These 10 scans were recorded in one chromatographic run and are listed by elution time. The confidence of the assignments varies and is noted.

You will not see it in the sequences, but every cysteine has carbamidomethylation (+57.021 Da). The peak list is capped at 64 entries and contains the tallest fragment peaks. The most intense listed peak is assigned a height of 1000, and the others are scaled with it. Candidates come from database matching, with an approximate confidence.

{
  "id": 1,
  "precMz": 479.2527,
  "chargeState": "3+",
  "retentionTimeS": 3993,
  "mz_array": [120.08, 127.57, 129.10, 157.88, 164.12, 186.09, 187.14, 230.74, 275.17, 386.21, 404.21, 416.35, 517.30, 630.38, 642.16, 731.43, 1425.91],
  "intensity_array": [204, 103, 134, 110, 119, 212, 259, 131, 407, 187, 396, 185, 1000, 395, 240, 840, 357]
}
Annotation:
275.17 y3 +GAK
404.21 y4 +E
517.30 y5 +L
630.38 y6 +I
731.43 y7 +T
186.09 b2 +AN
129.10 y1-18
120.08 imm F
Sequence: ANFGSEVTILEGAK (90%)
Modified residues: none
Intensity explained: 68%
Peptide ends: one end was not made by the enzyme
Order not fixed by the main ion series: A1-N2, F3-V7, G12-K14

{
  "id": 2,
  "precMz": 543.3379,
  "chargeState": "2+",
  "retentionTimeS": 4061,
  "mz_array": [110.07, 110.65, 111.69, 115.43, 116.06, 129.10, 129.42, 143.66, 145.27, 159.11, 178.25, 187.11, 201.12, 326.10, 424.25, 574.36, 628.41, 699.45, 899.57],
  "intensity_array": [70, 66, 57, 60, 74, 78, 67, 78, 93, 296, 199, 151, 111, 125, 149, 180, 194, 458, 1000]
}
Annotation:
628.41 y5
699.45 y6 +A
899.57 y8 +SI
187.11 b2 +SV
159.11 a2
201.12 SI internal
Sequence: SVSIALQLVR (80%)

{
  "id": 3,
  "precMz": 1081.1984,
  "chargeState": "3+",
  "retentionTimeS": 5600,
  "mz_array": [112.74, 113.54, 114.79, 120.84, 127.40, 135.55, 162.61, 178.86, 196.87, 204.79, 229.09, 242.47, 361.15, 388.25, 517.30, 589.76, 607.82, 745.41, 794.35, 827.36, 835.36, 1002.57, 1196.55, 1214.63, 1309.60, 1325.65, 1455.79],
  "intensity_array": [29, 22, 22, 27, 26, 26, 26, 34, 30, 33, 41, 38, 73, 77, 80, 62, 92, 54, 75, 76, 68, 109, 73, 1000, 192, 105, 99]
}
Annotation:
388.25 y3 +K[Acetyl]AK
517.30 y4 +E
745.41 y6 +DI
1002.57 y9 +GSI
1214.63 y11 +PD
607.82 y11^2+
1455.79 y13 +LQ
229.09 b2 +NN
794.35 b9
1309.60 b13
1325.65 y12-17
589.76 b12-18^2+
835.36 b16-18^2+
Sequence: NNAGTGHAALCELNYTVLQPDGSIDIEK[Acetyl]AK (40%)

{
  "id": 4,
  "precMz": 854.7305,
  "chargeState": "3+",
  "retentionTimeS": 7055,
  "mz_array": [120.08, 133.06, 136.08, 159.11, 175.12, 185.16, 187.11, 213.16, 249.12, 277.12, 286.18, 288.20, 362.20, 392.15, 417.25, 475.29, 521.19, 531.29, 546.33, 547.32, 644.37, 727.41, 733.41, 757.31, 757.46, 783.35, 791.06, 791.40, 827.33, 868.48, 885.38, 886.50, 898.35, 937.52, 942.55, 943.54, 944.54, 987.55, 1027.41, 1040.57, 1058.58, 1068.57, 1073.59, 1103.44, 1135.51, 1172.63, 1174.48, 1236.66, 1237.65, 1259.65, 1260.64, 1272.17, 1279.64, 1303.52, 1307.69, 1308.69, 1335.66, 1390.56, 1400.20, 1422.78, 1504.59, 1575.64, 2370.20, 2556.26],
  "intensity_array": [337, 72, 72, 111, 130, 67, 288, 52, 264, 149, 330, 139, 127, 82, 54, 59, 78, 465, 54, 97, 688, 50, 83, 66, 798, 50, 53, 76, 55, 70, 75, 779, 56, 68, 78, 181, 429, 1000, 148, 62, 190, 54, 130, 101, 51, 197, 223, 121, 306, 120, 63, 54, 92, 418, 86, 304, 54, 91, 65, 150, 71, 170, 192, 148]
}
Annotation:
175.12 y1 +R
288.20 y2 +I
417.25 y3 +E
531.29 y4 +N
644.37 y5 +L
757.46 y6 +L
886.50 y7 +E
987.55 y8 +T
1058.58 y9 +A
1172.63 y10 +N
1259.65 y11 +S
277.12 b2 +FE
392.15 b3 +D
521.19 b4 +E
885.38 b7 +LNH
1103.44 b8 +W[Dioxidation]
1174.48 b9 +A
1303.52 b10 +E
1390.56 b11 +S
1504.59 b12 +N
1575.64 b13 +A
868.48 y7-18
1040.57 y9-18
249.12 a2
120.08 imm F
Sequence: FEDELNHW[Dioxidation]AESNATELLNEIR (90%)
Modified residues: dioxidation on W8
Intensity explained: 60%
From protein: ATP synthase subunit alpha (atpA, P63675)
Protein's organism: Staphylococcus aureus
Order not fixed by the main ion series: F1-E2, L5-H7

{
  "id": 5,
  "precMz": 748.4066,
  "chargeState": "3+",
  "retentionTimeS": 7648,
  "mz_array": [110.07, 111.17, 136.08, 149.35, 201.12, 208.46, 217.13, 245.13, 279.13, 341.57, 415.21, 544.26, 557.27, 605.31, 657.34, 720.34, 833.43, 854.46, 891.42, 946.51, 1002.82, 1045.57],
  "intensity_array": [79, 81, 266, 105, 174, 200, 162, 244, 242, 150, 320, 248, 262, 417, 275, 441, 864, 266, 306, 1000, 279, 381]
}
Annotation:
605.31 y5
720.34 y6 +D
833.43 y7 +I
946.51 y8 +I
1045.57 y9 +V
201.12 b2 +SL
415.21 SIVD internal
Sequence: SLVNQSIVDELVIIDLDTEK (90%)
Modified residues: none
Intensity explained: 53%
From protein: L-lactate dehydrogenase 1 (ldh1, P65255)
Protein's organism: Staphylococcus aureus
Peptide ends: one end was not made by the enzyme
Order not fixed by the main ion series: S1-L2, V3-L11, L16-K20

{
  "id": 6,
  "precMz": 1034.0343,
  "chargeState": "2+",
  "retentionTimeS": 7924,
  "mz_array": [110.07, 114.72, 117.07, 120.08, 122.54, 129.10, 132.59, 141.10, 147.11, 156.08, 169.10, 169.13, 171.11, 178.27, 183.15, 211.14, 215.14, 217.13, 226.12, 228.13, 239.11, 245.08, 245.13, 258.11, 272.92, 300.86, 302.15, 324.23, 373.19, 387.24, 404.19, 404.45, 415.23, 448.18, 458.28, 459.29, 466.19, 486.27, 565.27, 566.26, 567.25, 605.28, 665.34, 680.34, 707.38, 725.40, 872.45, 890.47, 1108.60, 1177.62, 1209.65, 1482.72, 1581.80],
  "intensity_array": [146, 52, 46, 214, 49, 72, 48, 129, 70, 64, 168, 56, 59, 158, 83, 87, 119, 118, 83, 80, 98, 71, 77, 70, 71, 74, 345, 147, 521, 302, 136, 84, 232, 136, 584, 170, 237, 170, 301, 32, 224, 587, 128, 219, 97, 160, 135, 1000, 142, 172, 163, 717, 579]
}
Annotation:
404.19 y3 +THF
567.25 y4 +Y
680.34 y5 +L
890.47 y7 +PL
1482.72 y13
1581.80 y14 +V
169.10 b2 +AP
373.19 b4 +FG
486.27 b5 +I
872.45 y7-18
141.10 a2
458.28 a5
183.15 PL-28 internal
211.14 PL internal
239.11 TH internal
302.15 PFG internal
324.23 PLL internal
415.23 PFGI internal
110.07 imm H
120.08 imm F
Sequence: APFGIVGSETAFPLLYTHF (99%)
Modified residues: none
Intensity explained: 59%
From protein: Dihydroorotase (pyrC, P65905)
Protein's organism: Staphylococcus aureus
Peptide ends: one end was not made by the enzyme
Order not fixed by the main ion series: A1-P2, F3-G4, G7-F12, P13-L14, T17-F19

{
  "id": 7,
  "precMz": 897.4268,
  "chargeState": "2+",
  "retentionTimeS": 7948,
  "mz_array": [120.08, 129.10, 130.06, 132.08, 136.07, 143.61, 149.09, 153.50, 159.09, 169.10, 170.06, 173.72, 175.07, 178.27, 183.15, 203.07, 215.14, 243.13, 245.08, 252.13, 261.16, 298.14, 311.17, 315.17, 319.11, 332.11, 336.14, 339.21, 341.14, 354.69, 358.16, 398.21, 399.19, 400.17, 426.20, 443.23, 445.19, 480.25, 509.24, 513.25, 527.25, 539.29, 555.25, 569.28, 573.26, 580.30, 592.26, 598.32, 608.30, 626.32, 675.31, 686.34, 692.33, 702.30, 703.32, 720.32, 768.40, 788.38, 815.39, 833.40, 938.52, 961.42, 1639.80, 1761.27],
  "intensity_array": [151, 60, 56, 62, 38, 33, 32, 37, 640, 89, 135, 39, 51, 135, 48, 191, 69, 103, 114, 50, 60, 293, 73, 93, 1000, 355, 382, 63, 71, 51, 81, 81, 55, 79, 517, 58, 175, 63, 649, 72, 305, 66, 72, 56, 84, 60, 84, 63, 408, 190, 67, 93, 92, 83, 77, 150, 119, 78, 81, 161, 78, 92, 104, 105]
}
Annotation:
336.14 y2 +WM
203.07 b2 +SD
332.11 b3 +E
445.19 b4 +L
592.26 b5 +F
720.32 b7 +AG
833.40 b8 +L
815.39 b8-18
175.07 a2
692.33 a7
298.14 PAE internal
358.16 DEL internal
426.20 PAEQ internal
527.25 PAEQT internal
626.32 PAEQTV internal
120.08 imm F
159.09 imm W
Sequence: SDELFAGLPAEQTVWM (90%)
Modified residues: none
Intensity explained: 42%
From protein: GMP synthase [glutamine-hydrolyzing] (guaA, P64296)
Protein's organism: Staphylococcus aureus
Peptide ends: one end was not made by the enzyme
Order not fixed by the main ion series: S1-D2, A6-G7, P9-V14, W15-M16

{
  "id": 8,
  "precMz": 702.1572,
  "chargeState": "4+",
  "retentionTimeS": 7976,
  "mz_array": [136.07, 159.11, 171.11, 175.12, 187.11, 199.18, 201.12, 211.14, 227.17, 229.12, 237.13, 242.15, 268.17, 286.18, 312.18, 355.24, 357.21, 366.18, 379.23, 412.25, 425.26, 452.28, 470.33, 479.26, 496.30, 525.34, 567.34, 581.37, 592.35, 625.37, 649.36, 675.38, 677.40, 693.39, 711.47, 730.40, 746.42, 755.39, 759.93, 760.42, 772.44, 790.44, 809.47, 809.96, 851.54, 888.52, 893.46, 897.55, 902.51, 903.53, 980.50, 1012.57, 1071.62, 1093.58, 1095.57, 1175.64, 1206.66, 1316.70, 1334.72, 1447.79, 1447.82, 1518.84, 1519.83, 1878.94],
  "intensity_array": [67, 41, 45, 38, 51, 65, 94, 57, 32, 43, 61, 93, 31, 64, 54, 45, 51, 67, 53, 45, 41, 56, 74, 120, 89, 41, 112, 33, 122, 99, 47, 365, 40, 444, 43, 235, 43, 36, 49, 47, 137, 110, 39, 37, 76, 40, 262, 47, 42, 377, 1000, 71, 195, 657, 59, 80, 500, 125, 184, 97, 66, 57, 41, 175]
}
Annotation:
175.12 y1 +R
312.18 y2 +H
425.26 y3 +L
496.30 y4 +A
567.34 y5 +A
730.40 y6 +Y
893.46 y7 +Y
980.50 y8 +S
1093.58 y9 +I
1206.66 y10 +L
1334.72 y11 +Q
1447.79 y12 +L
1518.84 y13 +A
759.93 y13^2+
809.47 y14^2+ +V
902.51 y16^2+ +SV
237.13 b2 +VH
366.18 b3 +E
479.26 b4 +L
592.35 b5 +L
693.39 b6 +T
790.44 b7 +P
903.53 b8 +L
1316.70 y11-18
675.38 b6-18
772.44 b7-18
1071.62 b10-18
159.11 VS-28 internal
171.11 VA internal
187.11 VS internal
199.18 LL-28 internal
201.12 IS internal
211.14 PL internal
227.17 LL internal
242.15 LQ internal
268.17 VSV-18 internal
286.18 VSV internal
355.24 LQL internal
357.21 SVVA internal
412.25 VALQ internal
136.07 imm Y
Sequence: VHELLTPLVSVVALQLISYYAALHR (99%)
Modified residues: none
Intensity explained: 83%
From protein: Glutamine--fructose-6-phosphate aminotransferase [isomerizing] (glmS, P64227)
Protein's organism: Staphylococcus aureus
Peptide ends: one end was not made by the enzyme
Order not fixed by the main ion series: V1-H2, S10-V11

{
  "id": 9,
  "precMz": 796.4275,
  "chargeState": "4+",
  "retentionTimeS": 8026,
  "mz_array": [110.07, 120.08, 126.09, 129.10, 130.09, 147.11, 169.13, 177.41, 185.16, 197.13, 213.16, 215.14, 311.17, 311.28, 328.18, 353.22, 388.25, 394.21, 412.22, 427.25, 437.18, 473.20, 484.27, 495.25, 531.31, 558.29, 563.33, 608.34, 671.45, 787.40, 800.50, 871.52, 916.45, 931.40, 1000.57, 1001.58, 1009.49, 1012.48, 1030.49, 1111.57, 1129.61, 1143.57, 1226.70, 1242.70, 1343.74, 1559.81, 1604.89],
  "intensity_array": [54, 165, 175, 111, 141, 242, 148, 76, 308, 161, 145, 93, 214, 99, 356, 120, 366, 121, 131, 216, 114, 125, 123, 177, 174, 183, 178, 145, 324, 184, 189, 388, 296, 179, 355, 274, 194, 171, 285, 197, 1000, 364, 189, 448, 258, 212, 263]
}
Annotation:
147.11 y1 +K
388.25 y3 +LQ
671.45 y5 +K[Acetyl]I
800.50 y6 +E
871.52 y7 +A
1000.57 y8 +E
1129.61 y9 +E
1242.70 y10 +L
1343.74 y11 +T
213.16 b2 +IV
328.18 b3 +D
427.25 b4 +V
558.29 b5 +M
787.40 b7 +TQ
916.45 b8 +E
1030.49 b9 +N
1143.57 b10 +L
129.10 y1-18
130.09 y1-17
1012.48 b9-18
185.16 a2
169.13 PV-28 internal
197.13 PV internal
215.14 IT internal
311.17 PVN internal
412.22 PVNT internal
473.20 TQEN internal
484.27 AEK[Acetyl]I internal
126.09 imm K(ac)-17
Sequence: IVDVMTQENLITAPVNTTLEEAEK[Acetyl]ILQK (90%)
Modified residues: acetylation on K24
Intensity explained: 72%
From protein: Inosine-5'-monophosphate dehydrogenase (guaB, P65169)
Protein's organism: Staphylococcus aureus
Order not fixed by the main ion series: I1-V2, T6-Q7, I11-T17, K24-I25, L26-Q27

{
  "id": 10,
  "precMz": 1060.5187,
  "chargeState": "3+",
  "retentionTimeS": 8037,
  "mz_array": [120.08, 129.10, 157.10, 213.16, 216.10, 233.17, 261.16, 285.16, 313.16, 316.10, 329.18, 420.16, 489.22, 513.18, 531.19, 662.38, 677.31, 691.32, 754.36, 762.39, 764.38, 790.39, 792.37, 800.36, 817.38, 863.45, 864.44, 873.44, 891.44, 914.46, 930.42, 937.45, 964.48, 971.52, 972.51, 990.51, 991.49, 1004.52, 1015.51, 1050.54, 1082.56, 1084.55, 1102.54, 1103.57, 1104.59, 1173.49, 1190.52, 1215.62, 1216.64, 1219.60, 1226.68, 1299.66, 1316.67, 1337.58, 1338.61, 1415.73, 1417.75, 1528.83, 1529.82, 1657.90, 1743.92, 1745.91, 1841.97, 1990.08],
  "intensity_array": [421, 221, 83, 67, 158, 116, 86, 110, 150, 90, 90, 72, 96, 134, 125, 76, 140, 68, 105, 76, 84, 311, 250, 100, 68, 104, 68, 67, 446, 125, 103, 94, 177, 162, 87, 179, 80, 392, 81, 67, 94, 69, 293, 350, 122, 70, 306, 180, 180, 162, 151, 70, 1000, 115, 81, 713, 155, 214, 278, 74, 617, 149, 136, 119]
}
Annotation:
313.16 y2 +FF
662.38 y5 +HVL
914.46 y7 +HD
1015.51 y8 +T
1102.54 y9 +S
1215.62 y10 +L
1316.67 y11 +T
1415.73 y12 +V
1528.83 y13 +L
1743.92 y15 +SQ
1990.08 y17 +FV
157.10 b2 +GV
285.16 b3 +Q
489.22 b5 +GM[Oxidation]
817.38 b8 +NTL
1190.52 b11 +EED
1337.58 b12 +F
863.45 y15-18^2+
800.36 b8-17
1173.49 b11-17
129.10 a2
213.16 LV internal
216.10 NT internal
233.17 LF-28 internal
261.16 LF internal
329.18 NTL internal
420.16 GM[Oxidation]NT internal
120.08 imm F
Sequence: GVQGM[Oxidation]NTLEEDFVSQLVTLSTHDHVLFF (99%)
Modified residues: oxidation on M5
Intensity explained: 52%
Peptide ends: one end was not made by the enzyme
Order not fixed by the main ion series: G1-V2, G4-M5, N6-L8, E9-D11, S14-Q15, H22-D23, H24-L26

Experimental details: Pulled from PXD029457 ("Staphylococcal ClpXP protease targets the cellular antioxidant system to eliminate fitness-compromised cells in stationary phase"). The sample material stems from Staphylococcus aureus. The peptides result from digestion with trypsin. Spectra were acquired on Orbitrap Fusion Lumos.